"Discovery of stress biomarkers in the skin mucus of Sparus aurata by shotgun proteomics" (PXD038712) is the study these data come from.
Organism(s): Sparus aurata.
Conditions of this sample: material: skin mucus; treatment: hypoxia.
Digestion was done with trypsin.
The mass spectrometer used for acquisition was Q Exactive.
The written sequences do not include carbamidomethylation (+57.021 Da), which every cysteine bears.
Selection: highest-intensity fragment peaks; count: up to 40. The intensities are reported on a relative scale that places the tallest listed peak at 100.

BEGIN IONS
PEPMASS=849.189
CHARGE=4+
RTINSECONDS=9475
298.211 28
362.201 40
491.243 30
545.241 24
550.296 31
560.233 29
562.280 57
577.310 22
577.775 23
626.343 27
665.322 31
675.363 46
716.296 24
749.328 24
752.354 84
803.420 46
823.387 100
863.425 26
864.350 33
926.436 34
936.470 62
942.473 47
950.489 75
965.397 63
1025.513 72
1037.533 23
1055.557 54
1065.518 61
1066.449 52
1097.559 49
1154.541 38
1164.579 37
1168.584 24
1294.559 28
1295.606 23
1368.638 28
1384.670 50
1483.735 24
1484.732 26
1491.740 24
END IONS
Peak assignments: 298.211 is b3; 362.201 is y4; 491.243 is y5; 560.233 is int(PYPSD); 562.280 is y6; 675.363 is y7; 803.420 is y8; 936.470 is b9-H2O; 950.489 is y9; 1097.559 is y10; 1168.584 is y11; 1384.670 is y13; 1483.735 is y14; 1484.732 is y14 iso1
Peptide: LLAPYPSDPALATLVDSWVDTAFFQLAEGSAK, probability 90%
PTMs: none
Calculated mass: 3392.7180 Da
Intensity explained: 36%
Cleavages seen: 11 of 31
Organism: Sparus aurata
Measured neutral mass: 3392.727 Da
Order not fixed by the main ion series: L1-A3, P4-W18, D20-T21, G29-K32